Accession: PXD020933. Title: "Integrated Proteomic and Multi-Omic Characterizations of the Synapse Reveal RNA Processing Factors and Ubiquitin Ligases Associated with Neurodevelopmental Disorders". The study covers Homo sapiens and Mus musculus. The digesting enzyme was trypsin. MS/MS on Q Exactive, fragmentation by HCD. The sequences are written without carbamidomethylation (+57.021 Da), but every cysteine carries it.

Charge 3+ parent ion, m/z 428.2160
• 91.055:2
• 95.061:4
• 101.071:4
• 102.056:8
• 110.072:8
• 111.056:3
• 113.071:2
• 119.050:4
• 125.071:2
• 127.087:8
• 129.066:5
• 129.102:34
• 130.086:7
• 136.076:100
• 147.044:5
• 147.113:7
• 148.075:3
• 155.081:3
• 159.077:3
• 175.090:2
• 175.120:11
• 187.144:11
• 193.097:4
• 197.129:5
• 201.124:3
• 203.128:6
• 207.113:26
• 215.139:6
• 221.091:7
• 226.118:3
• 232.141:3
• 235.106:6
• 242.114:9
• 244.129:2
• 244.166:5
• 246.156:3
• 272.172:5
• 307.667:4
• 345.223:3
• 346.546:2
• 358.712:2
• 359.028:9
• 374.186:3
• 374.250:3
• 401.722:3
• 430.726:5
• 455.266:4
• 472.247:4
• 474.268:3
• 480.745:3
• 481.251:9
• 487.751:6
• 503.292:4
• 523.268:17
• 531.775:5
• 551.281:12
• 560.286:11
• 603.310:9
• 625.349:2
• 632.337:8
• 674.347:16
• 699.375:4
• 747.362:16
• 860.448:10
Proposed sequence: YGTTLDEEKAR (confidence 99%)
Modified residues: none | Calculated mass: 1281.6201 Da | Error: +4.7 ppm | Matched intensity: 53% | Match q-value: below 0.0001 | Protein: Teneurin-4 (TENM4, Q6N022) | Location: 2679-2689 | Species: Homo sapiens | Measured neutral mass: 1281.626 Da
Peak labels:
175.120,y(1)
246.156,y(2)
374.250,y(3)
503.292,y(4)
632.337,y(5)
747.362,y(6)
374.186,y(6)²⁺
860.448,y(7)
430.726,y(7)²⁺
481.251,y(8)²⁺
531.775,y(9)²⁺
560.286,y(10)²⁺
221.091,b(2)
307.667,y(5)-H2O²⁺
472.247,y(8)-H2O²⁺
523.268,y(9)-NH3²⁺
551.281,y(10)-H2O²⁺
193.097,a(2)
159.077,internal-GT
187.144,internal-TL-CO
197.129,internal-TL-H2O
215.139,internal-TL
102.056,imm. E
136.076,imm. Y
Likely interfering peptide: AYAGDKAEEIGR, charge 3, m/z 427.21; its peaks: y(2) 232.141, b(2) 235.106, y(3) 345.223, y(4) 474.268, y(5) 603.310, y(6) 674.347